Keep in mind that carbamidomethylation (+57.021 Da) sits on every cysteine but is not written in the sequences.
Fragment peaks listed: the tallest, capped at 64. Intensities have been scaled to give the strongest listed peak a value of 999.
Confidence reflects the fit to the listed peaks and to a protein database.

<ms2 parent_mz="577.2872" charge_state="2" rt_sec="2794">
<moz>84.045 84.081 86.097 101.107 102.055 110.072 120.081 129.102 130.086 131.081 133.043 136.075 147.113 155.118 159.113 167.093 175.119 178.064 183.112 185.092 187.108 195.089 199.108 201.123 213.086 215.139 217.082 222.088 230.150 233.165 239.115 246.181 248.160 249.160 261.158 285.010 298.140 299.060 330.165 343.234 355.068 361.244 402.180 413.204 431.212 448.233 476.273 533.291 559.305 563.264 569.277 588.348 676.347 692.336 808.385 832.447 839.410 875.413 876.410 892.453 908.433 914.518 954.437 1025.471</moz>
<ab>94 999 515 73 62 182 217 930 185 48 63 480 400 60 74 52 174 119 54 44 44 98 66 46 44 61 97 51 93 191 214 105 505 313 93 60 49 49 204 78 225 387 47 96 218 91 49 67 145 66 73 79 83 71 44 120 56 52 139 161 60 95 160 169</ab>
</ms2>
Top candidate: KAS(+27.99)YLDCIR (confidence 0.90)
Theoretical neutral mass: 1152.5597 Da; Mass error: +0.1 ppm; Matched intensity: 34%; From protein: Serotransferrin (TF, P02787); Organism: Homo sapiens; Neutral mass: 1152.560 Da
Fragment assignments: 84.081 -> imm. K-NH3, 86.097 -> imm. L/I, 136.075 -> imm. Y, 431.212 -> y3-NH3+, 330.165 -> y5-NH3++, 175.119 -> y1+, 1025.471 -> y8+, 954.437 -> y7+, 448.233 -> y3+, 676.347 -> y5+, 101.107 -> a1+, 563.264 -> y4+, 133.043 -> imm. C(cam), 839.410 -> y6+, 183.112 -> b2-NH3+, 298.140 -> b3-NH3+

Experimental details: Sample organism: Homo sapiens. Human fingertip amputations were treated with a silicone finger cap with a reservoir from which wound fluid was collected at regular intervals during regeneration. Wound fluid proteomes were profiled by gel-based LC-MS/MS to characterize four clinically defined regeneration phases (coagulation, hypergranulation, proliferation, epithelialization). Each wound fluid sample was separated on a gel and cut into several regions that were measured separately. Wound fluid proteins separated by gel; gel regions excised, reduced, alkylated, in-gel trypsin digested; retention time peptide standards spiked; nano-LC with trap column, 90 min gradient; Q Exactive HF data-dependent acquisition, label-free. Sample details: material: wound fluid; clinical group: fingertip amputation wound; treatment: silicone finger cap. Cleaved with trypsin. The mass spectrometer used for acquisition was Q Exactive HF.